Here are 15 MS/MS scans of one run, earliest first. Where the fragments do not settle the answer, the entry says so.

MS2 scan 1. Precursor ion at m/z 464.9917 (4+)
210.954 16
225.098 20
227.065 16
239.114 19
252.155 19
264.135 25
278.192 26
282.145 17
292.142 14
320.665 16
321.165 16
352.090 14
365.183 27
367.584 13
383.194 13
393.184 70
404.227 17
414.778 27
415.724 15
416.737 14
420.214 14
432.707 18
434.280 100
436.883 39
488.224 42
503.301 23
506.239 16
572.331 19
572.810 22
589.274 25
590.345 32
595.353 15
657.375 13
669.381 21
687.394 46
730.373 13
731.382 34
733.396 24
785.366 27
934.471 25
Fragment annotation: y8 934.471 | y10^2 572.810 | b2 239.114 | y5 595.353
Best hit: THVTHHPISDHEATLR[Label:13C(6)]
How sure: 0.35
Runners-up: THVTHHPLSDHEATLR[Label:13C(6)] - 0.35
Observed mass: 1855.938 Da

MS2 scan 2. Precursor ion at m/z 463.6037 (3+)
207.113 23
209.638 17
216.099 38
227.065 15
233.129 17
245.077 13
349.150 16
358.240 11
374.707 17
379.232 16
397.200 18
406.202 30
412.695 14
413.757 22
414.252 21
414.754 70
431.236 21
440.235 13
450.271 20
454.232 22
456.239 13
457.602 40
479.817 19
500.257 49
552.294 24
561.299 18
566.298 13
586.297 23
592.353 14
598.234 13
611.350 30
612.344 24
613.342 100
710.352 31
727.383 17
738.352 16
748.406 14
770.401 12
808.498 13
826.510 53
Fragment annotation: y8 826.510 | precursor-18^3 457.602 | y8^2 413.757 | b9-18^2 454.232 | y9^2 479.817 | b11-18^2 561.299 | b2-18 227.065 | b2 245.077 | y8-18 808.498 | b8-18 770.401 | int K[Label:2H(4)]PGA 358.240
Best hit: EDSVK[Label:2H(4)]PGAHLTVK[Label:2H(4)]
How sure: 0.40
Observed mass: 1387.789 Da

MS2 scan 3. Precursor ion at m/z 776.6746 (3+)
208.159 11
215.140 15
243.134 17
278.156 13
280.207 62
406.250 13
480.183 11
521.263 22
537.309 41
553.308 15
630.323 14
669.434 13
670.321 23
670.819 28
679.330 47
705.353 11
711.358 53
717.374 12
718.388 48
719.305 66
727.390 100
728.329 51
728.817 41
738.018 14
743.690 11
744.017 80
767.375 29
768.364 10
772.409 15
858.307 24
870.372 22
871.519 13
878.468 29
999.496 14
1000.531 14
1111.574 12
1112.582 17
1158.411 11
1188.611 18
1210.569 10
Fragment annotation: precursor-98^3 744.017 | y5 537.309 | b7-98 858.307 | y11 1188.611 | y9 1000.531 | y12^2 630.323 | b2 278.156 | y6 669.434 | int S[Phospho]QLA 480.183
Best hit: R[Label:13C(6)]DS[Phospho]SES[Phospho]QLASTESDK[Label:2H(4)]PTTGR[Label:13C(6)]
How sure: 0.30
Runners-up: R[Label:13C(6)]DSS[Phospho]ES[Phospho]QLASTESDK[Label:2H(4)]PTTGR[Label:13C(6)] - 0.30; R[Label:13C(6)]DS[Phospho]S[Phospho]ESQLASTESDK[Label:2H(4)]PTTGR[Label:13C(6)] - 0.25
Source protein: Protein ARK2N (ARK2N, Q96B23)
Residues: 64-83
Observed mass: 2327.002 Da

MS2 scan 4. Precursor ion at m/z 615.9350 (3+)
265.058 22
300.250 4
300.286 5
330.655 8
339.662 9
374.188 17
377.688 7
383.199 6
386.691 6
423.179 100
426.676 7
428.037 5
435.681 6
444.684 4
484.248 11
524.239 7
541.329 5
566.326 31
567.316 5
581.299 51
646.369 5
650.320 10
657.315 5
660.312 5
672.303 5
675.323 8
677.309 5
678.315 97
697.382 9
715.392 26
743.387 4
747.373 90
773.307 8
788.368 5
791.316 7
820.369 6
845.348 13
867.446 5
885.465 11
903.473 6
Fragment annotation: y7^2 423.179 | y7-98 747.373 | y5 581.299 | int PS[Phospho] 265.058 | y7-98^2 374.188 | y7 845.348 | y4 484.248 | y6-98 650.320 | b7-18 773.307 | b7 791.316 | y3 383.199 | b9-98 903.473 | b8-18^2 435.681 | b8^2 444.684
Best hit: TS[Phospho]SK[Label:2H(4)]ESSPIPS[Phospho]PTSDR[Label:13C(6)]
How sure: 0.25
Runners-up: TSS[Phospho]K[Label:2H(4)]ESSPIPS[Phospho]PTSDR[Label:13C(6)] - 0.20; TSSK[Label:2H(4)]ESS[Phospho]PIPS[Phospho]PTSDR[Label:13C(6)] - 0.20; T[Phospho]SSK[Label:2H(4)]ESSPIPS[Phospho]PTSDR[Label:13C(6)] - 0.15
Observed mass: 1844.783 Da

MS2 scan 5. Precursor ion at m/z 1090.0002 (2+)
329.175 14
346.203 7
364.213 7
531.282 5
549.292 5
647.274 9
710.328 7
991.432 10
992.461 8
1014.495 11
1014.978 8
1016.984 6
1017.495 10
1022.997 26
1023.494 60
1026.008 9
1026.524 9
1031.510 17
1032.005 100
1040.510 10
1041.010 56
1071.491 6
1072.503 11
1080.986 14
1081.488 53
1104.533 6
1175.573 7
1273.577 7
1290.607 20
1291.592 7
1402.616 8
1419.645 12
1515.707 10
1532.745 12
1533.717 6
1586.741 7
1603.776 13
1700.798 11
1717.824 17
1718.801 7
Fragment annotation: precursor-98^2 1041.010 | precursor-17^2 1081.488 | b11 1290.607 | b15 1717.824 | precursor-18^2 1080.986 | b14 1603.776 | b13 1532.745 | b12 1419.645 | b15-17 1700.798 | b13-17 1515.707 | y6 647.274 | b12-17 1402.616 | b11-17 1273.577 | y4-98 364.213 | b12^2 710.328 | b14-17 1586.741 | b10 1175.573 | b9 1104.533 | y18-18^2 1016.984 | y6-98 549.292
Best hit: QAQQER[Label:13C(6)]DELADEIANSS[Phospho]GK[Label:2H(4)]
How sure: 0.55
Runners-up: QAQQER[Label:13C(6)]DELADEIANS[Phospho]SGK[Label:2H(4)] - 0.35
Source protein: Myosin-9 (MYH9, P35579)
Residues: 1698-1716
Observed mass: 2177.986 Da

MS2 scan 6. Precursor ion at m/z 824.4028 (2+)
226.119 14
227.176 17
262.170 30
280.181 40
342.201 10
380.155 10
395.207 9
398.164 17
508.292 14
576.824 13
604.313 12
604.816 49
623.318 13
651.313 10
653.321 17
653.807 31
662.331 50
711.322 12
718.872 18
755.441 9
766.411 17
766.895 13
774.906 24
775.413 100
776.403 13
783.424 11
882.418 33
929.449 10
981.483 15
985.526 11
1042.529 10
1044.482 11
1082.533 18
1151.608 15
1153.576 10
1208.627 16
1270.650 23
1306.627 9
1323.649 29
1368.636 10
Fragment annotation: precursor-98^2 775.413 | y12-98^2 662.331 | y11-98^2 604.816 | y2 280.181 | y11^2 653.807 | y2-18 262.170 | y12-98 1323.649 | b12-98 1270.650 | y13-98^2 718.872 | b2 227.176 | y11-98 1208.627 | y10-98 1151.608 | y4 508.292 | y5 623.318 | y12^2 711.322 | y8 985.526 | b12 1368.636 | b3 342.201 | b10-98 1042.529 | y3 395.207 | y6 755.441
Best hit: LLDGPS[Phospho]TEK[Label:2H(4)]DLDEK[Label:2H(4)]
How sure: 0.95
Chemical formula: C66H103[2H]8N16O30P
Bonds covered: 8 of 13
Source protein: Transcription elongation factor A protein 1 (TCEA1, P23193)
Residues: 76-89
Observed mass: 1646.791 Da

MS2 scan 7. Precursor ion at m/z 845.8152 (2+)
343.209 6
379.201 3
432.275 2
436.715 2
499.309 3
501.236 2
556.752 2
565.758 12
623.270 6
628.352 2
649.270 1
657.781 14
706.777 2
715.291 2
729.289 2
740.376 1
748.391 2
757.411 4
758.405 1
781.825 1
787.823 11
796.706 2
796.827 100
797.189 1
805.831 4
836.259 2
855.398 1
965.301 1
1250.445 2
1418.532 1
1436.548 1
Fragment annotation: precursor-98^2 796.827 | y11-98^2 657.781 | y9^2 565.758 | y3 343.209 | y10^2 623.270 | y6^2 379.201 | y4 499.309 | y8^2 501.236 | b7-98 836.259 | y12-98^2 715.291 | y5 628.352 | y9-18^2 556.752 | b10-98 1250.445 | y7^2 436.715 | y7-17 855.398 | b12-98 1418.532 | b8-98 965.301
Best hit: YDS[Phospho]DEEDEERPAR
How sure: 0.99
Chemical formula: C64H96N19O33P
Bonds covered: 8 of 12
Source protein: DNA replication licensing factor MCM2 (MCM2, P49736)
Residues: 137-149
Observed mass: 1689.616 Da

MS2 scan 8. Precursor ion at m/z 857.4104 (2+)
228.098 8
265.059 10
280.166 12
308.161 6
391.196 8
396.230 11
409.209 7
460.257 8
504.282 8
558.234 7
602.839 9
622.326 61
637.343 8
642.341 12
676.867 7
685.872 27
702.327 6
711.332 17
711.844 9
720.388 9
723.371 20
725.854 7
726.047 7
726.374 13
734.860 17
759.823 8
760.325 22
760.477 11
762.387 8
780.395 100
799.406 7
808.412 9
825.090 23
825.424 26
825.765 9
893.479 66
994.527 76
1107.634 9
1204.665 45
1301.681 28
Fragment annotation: y7 780.395 | y9 994.527 | y8 893.479 | y5 622.326 | y11 1204.665 | y13-98^2 685.872 | y6 723.371 | y13^2 734.860 | y3 396.230 | int PS[Phospho] 265.059 | y11^2 602.839 | y12-98^2 637.343 | y7-18 762.387 | b3-18 228.098 | y13-18^2 725.854
Best hit: ASSPS[Phospho]PLTIGTPESQR[Label:13C(6)]
How sure: 0.99
Chemical formula: C62[13C]6H115N20O29P
Bonds covered: 8 of 15
Source protein: mRNA-decapping enzyme 1A (DCP1A, Q9NPI6)
Residues: 521-536
Observed mass: 1712.806 Da

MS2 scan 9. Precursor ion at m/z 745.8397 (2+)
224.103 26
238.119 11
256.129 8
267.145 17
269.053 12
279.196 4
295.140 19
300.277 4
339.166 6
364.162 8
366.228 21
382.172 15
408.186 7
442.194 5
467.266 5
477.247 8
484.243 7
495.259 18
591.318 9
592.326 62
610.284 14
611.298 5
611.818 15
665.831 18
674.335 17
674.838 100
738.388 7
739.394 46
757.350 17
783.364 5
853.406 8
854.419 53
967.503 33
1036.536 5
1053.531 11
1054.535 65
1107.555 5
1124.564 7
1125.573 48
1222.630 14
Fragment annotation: y9 1054.535 | y5 592.326 | y7 854.419 | y10 1125.573 | y6 739.394 | y8 967.503 | y3 366.228 | y11^2 611.818 | y11 1222.630 | b2 269.053 | int PAS-18 238.119 | int PAS 256.129 | int PASLD 484.243 | b4-98 339.166 | int PESQ 442.194 | y10-18 1107.555 | y2 279.196
Best hit: TS[Phospho]PASLDFPESQK[Label:2H(4)]
How sure: 0.90
Runners-up: T[Phospho]SPASLDFPESQK[Label:2H(4)] - 0.10
Chemical formula: C61H92[2H]4N15O26P
Bonds covered: 9 of 12
Source protein: Chromosome alignment-maintaining phosphoprotein 1 (CHAMP1, Q96JM3)
Residues: 458-470
Observed mass: 1489.665 Da

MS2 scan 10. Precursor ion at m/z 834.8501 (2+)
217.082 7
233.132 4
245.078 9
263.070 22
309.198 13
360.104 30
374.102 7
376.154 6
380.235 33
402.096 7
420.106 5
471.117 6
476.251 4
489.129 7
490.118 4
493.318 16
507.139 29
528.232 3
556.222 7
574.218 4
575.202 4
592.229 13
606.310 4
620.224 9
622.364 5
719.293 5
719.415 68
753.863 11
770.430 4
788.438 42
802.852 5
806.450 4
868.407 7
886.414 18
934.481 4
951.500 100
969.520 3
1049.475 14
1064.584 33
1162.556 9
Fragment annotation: y8-98 951.500 | y6 719.415 | y7-98 788.438 | y9-98 1064.584 | y3 380.235 | b3 360.104 | b4 507.139 | int DM[Oxidation] 263.070 | y7 886.414 | y4 493.318 | y8 1049.475 | a5 592.229 | y2 309.198 | b2 245.078 | y9 1162.556 | b5 620.224 | b4-18 489.129 | b5-64 556.222 | a2 217.082 | y7-18 868.407 | int DM[Oxidation]L 376.154 | y5 622.364 | precursor-64^2 802.852 | b6-64 719.293 | y8-98^2 476.251 | y10-98^2 606.310
Best hit: DEDM[Oxidation]LYS[Phospho]PELAQR[Label:13C(6)]
How sure: 0.99
Chemical formula: C60[13C]6H104N17O29PS
Bonds covered: 10 of 12
Source protein: WW domain-binding protein 11 (WBP11, Q9Y2W2)
Residues: 231-243
Observed mass: 1667.686 Da

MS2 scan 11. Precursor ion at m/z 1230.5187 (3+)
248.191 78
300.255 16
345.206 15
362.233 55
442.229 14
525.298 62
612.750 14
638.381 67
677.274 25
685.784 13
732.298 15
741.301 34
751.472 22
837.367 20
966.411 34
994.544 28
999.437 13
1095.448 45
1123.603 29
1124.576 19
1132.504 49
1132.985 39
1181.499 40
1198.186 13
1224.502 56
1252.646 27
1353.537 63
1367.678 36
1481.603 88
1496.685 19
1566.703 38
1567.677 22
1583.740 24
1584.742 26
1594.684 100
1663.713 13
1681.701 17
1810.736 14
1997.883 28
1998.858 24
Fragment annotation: b13 1594.684 | b12 1481.603 | y2 248.191 | y5 638.381 | b11 1353.537 | y4 525.298 | b10 1224.502 | y3 362.233 | b9 1095.448 | y13-17 1566.703 | y11 1367.678 | b8 966.411 | b12^2 741.301 | y9 1123.603 | y8 994.544 | y17-98 1997.883 | y10 1252.646 | y13+i 1584.742 | b11^2 677.274 | y13 1583.740 | y6 751.472 | b7 837.367 | y12 1496.685 | b14 1681.701 | y3-17 345.206 | b12-18^2 732.298 | b10^2 612.750 | b15 1810.736 | y17-98^2 999.437 | b14-18 1663.713
Best hit: TGEER[Label:13C(6)]EEEEEEQISES[Phospho]ESEDEENEIIYNPK[Label:2H(4)]
How sure: 0.85
Runners-up: TGEER[Label:13C(6)]EEEEEEQISESES[Phospho]EDEENEIIYNPK[Label:2H(4)] - 0.05; TGEER[Label:13C(6)]EEEEEEQIS[Phospho]ESESEDEENEIIYNPK[Label:2H(4)] - 0.05
Chemical formula: C140[13C]6H220[2H]4N37O72P
Bonds covered: 20 of 29
Source protein: Splicing factor 3A subunit 3 (SF3A3, Q12874)
Residues: 352-381
Observed mass: 3688.534 Da

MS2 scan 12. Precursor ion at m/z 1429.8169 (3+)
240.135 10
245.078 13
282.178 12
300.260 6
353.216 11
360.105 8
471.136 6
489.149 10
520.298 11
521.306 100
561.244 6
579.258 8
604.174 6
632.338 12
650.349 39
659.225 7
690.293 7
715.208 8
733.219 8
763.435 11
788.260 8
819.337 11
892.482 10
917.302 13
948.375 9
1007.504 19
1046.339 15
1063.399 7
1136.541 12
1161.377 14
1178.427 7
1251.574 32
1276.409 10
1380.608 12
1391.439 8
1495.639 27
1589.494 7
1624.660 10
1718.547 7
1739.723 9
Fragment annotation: y5 521.306 | y6 650.349 | y11 1251.574 | y13 1495.639 | y9 1007.504 | b8 1046.339 | b9 1161.377 | b7 917.302 | int ED 245.078 | y2 282.178 | y12 1380.608 | y10 1136.541 | y6-18 632.338 | y3 353.216 | b7-98 819.337 | y7 763.435 | b10 1276.409 | int EEDD 489.149 | y8 892.482 | int PAA 240.135 | y14 1624.660 | y15 1739.723 | b8-98 948.375 | int EDD 360.105 | b6 788.260 | b11 1391.439 | b5 659.225 | b14-98 1718.547 | b13-98 1589.494 | b9-98 1063.399 | b6-98 690.293 | b10-98 1178.427 | b5-98 561.244
Best hit: K[Label:2H(4)]EDS[Phospho]DEEEDDDS[Phospho]EEDEEDDEDEDEDEDEIEPAAMK[Label:2H(4)]
How sure: 0.99
Chemical formula: C158H225[2H]8N37O96P2S
Bonds covered: 20 of 34
Source protein: Nucleolin (NCL, P19338)
Residues: 142-176
Observed mass: 4286.429 Da

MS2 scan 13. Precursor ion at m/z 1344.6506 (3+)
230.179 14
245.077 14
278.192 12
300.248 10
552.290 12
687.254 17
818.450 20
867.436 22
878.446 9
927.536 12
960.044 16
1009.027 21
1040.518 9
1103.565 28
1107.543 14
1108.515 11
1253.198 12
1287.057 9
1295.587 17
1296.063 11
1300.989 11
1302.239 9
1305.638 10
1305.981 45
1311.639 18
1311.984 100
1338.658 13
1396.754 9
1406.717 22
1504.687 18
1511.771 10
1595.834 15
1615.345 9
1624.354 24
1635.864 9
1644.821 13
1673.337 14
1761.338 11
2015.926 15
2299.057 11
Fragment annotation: precursor-98^3 1311.984 | y31-98^2 1624.354 | y15^2 867.436 | y13-98 1406.717 | y18^2 1009.027 | y15-98^2 818.450 | y13 1504.687 | b6 687.254 | y18-98^2 960.044 | y30-98^2 1595.834 | b19 2015.926 | int PK[Label:2H(4)] 230.179 | y31^2 1673.337 | b2 245.077 | precursor-18^3 1338.658 | y30^2 1644.821 | y2 278.192 | y23-98^2 1253.198 | b22 2299.057 | y9 1040.518 | y26-98^2 1396.754 | y15-98 1635.864
Best hit: DEAQNEGPATESEAPLK[Label:2H(4)]EDGLLPK[Label:2H(4)]PLSS[Phospho]GGEEEEK[Label:2H(4)]PR[Label:13C(6)]
How sure: 0.55
Runners-up: DEAQNEGPATESEAPLK[Label:2H(4)]EDGLLPK[Label:2H(4)]PLS[Phospho]SGGEEEEK[Label:2H(4)]PR[Label:13C(6)] - 0.35
Source protein: Cell cycle and apoptosis regulator protein 2 (CCAR2, Q8N163)
Residues: 600-636
Observed mass: 4030.930 Da

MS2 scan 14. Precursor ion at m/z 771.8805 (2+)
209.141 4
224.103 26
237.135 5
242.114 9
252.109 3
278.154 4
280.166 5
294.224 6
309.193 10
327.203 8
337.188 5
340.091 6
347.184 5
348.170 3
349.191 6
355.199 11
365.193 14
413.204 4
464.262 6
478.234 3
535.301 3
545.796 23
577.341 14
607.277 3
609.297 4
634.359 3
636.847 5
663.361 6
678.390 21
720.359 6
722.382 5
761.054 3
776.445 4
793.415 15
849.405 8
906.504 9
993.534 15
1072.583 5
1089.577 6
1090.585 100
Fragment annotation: y10 1090.585 | y10^2 545.796 | y6 678.390 | y7 793.415 | y9 993.534 | y5 577.341 | b4-98 355.199 | b3-98 242.114 | y8 906.504 | y2 294.224 | b3 340.091 | y12-98^2 636.847 | y10-18 1072.583 | int PSLD 413.204
Best hit: ATS[Phospho]LPSLDTPGELR[Label:13C(6)]
How sure: 0.85
Runners-up: AT[Phospho]SLPSLDTPGELR[Label:13C(6)] - 0.15
Chemical formula: C56[13C]6H106N17O26P
Bonds covered: 8 of 13
Source protein: Docking protein 3 (DOK3, Q7L591)
Residues: 328-341
Observed mass: 1541.746 Da

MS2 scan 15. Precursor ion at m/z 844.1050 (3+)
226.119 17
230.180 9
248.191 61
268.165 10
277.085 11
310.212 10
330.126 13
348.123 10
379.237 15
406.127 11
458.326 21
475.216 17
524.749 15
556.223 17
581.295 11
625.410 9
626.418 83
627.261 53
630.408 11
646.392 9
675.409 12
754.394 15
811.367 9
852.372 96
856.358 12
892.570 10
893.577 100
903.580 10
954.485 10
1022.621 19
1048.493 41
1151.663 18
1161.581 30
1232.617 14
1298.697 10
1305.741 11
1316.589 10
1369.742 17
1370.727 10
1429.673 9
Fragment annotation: y9 893.577 | b7 852.372 | y6 626.418 | y2 248.191 | b5 627.261 | b9 1048.493 | b10 1161.581 | y4 458.326 | y10 1022.621 | y11 1151.663 | b8^2 475.216 | b4 556.223 | y13 1369.742 | int PQ 226.119 | b9^2 524.749 | int PAPL 379.237 | b7-98 754.394 | b11 1232.617 | b2 330.126 | int M[Oxidation]EE 406.127 | int M[Oxidation]E 277.085 | b10^2 581.295 | y13-64 1305.741 | int AM[Oxidation]E 348.123 | int PVI 310.212 | y12 1298.697 | int PAV 268.165 | y2-18 230.180
Best hit: R[Label:13C(6)]S[Phospho]PEAPQPVIAM[Oxidation]EEPAVPAPLPK[Label:2H(4)]
How sure: 0.99
Chemical formula: C103[13C]6H175[2H]4N28O36PS
Bonds covered: 14 of 22
Source protein: Hematopoietic lineage cell-specific protein (HCLS1, P14317)
Residues: 274-296
Observed mass: 2529.293 Da

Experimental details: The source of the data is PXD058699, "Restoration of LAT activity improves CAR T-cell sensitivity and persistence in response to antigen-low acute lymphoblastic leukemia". Origin (species): Homo sapiens. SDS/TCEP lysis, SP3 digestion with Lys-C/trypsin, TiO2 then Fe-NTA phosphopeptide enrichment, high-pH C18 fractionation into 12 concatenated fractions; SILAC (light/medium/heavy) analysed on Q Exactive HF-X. The sample: strain: Jurkat (CD22BBz CAR clone) co-incubated with NALM6; material: cells; time: 15 min co-incubation; extract: phosphopeptides (TiO2 and Fe-NTA enrichment); fraction: high pH fraction 5. Digestion of the proteins employed trypsin. Instrument: Q Exactive HF-X (fragmentation by HCD).